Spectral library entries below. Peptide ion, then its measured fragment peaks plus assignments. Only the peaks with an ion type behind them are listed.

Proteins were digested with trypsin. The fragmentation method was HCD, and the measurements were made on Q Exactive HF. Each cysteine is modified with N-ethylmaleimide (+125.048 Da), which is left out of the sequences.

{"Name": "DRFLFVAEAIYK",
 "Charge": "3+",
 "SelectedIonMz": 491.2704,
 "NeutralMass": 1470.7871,
 "x": [102.055, 120.081, 129.102, 130.086, 136.076, 143.118, 147.113, 157.133, 171.113, 173.092, 185.129, 201.087, 219.149, 247.143, 255.108, 272.124, 292.164, 296.162, 300.155, 310.176, 314.171, 371.192, 385.209, 391.208, 402.176, 417.258, 419.204, 423.262, 494.298, 504.295, 532.288, 564.327, 605.327, 623.339, 651.362, 679.357, 694.377, 750.429, 778.424, 793.444, 849.457],
 "i": [0.060, 0.967, 0.205, 0.092, 0.122, 0.063, 0.208, 0.071, 0.064, 0.106, 0.048, 0.324, 0.092, 0.056, 0.054, 0.401, 0.073, 0.020, 0.019, 0.696, 0.072, 0.073, 0.102, 0.059, 0.061, 0.020, 0.228, 0.130, 0.254, 0.201, 0.698, 0.021, 0.061, 0.206, 0.421, 1.000, 0.520, 0.139, 0.195, 0.115, 0.056],
 "ion": ["E immonium", "F immonium", "y1-H2O", "y1-NH3", "Y immonium", "int(VA-CO)", "y1", "int(AI-CO)", "int(VA)", "int(AE-CO)", "int(AI)", "int(AE)", "int(FV-CO)", "int(FV)", "b2-NH3", "int(AEA)", "y2-H2O", "int(EAI-H2O)", "int(VAE)", "y2", "int(EAI)", "int(VAEA)", "int(AEAI)", "a3", "b3-NH3", "int(RFL)", "b3", "y3", "y4", "a4", "b4", "int(RFLF)", "y5-H2O", "y5", "a5", "b5", "y6", "a6", "b6", "y7", "b7"]}
Chance of being right: 99%